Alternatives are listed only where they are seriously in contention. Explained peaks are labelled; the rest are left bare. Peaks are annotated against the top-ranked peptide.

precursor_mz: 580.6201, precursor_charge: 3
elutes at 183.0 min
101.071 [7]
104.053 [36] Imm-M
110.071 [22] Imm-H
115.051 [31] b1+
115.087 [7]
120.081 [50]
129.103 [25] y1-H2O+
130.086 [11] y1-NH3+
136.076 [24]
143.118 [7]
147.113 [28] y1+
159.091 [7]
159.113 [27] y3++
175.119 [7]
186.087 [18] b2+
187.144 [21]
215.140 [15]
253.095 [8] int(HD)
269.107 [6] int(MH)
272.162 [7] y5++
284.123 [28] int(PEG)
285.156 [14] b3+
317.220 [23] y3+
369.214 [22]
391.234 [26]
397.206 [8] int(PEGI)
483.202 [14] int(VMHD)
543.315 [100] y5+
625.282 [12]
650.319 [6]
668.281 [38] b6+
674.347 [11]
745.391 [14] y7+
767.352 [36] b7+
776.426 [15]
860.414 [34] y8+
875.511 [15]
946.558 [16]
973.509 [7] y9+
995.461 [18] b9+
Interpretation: [Carbamyl]-AAVMHDVLDAMPEGIK
P(correct): 0.90
Modifications: carbamylation on the N-terminus
Chemical formula: C74H122N20O24S2
Monoisotopic mass: 1738.8382 Da
Error: +0.1 ppm
Intensity explained: 67%
Bond coverage: 10 of 15
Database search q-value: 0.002
Precursor neutral mass: 1738.838 Da
Residues whose order the peaks leave open: M4-D6, A10-M11, P12-E13, G14-I15

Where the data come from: Peptides were produced with trypsin as the protease. The spectra were recorded on Q Exactive.